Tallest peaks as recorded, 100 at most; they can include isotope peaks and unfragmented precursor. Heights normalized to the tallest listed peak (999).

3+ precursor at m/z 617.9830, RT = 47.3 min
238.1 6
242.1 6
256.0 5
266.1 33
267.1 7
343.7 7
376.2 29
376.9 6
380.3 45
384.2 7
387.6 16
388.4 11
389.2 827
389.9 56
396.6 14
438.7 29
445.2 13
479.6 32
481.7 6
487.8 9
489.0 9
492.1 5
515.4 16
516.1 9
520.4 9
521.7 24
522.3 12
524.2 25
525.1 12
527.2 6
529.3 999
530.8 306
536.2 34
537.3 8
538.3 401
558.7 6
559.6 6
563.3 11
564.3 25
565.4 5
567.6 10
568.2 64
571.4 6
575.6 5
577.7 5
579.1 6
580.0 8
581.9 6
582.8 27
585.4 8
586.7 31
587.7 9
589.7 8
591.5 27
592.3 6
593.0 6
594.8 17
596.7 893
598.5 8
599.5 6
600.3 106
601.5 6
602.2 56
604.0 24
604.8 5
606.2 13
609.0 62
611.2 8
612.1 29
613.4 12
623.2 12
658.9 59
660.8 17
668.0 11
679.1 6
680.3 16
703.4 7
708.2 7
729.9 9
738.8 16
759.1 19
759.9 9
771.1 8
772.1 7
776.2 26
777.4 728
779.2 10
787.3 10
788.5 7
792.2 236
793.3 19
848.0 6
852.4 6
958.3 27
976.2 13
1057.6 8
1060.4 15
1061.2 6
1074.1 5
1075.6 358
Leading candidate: [TMT6plex]-DC[Carbamidomethyl]SSIPSVPGSC[Carbamidomethyl]K[TMT6plex]
How sure: 0.99
PTMs: a TMT 6/10/11-plex tag on the N-terminus, carbamidomethylation on C2, carbamidomethylation on C12 and a TMT 6/10/11-plex tag on K13 | Monoisotopic mass: 1850.9272 Da | Precursor mass error: -0.0 ppm | Explained intensity: 67% | Bonds covered: 6 of 12 | From protein: Ephrin type-B receptor 2 (Ephb2, P54763) | Position in protein: 96-108 | Species: Mus musculus | Measured neutral mass: 1850.927 Da | Residues the ladder does not order: D1-I5, P6-S7, G10-S11
Interpreted peaks:
376.2	y1
536.2	y2
777.4	y5
389.2	y5^2+
438.7	y6^2+
530.8	y8^2+
792.2	b5
1075.6	b8
538.3	b8^2+
586.7	b9^2+
658.9	b11^2+
521.7	y8-H2O^2+
479.6	b7-H2O^2+
529.3	b8-H2O^2+
564.3	a3
612.1	parent-H2O^3+
537.3	y2 M+1
793.3	b5 M+1

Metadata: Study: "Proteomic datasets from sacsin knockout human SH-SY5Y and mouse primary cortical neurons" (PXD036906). The specimen is from Mus musculus. Enzyme: trypsin. The method of fragmentation was CID. Fragment masses are of low resolution, good to about 0.5 m/z.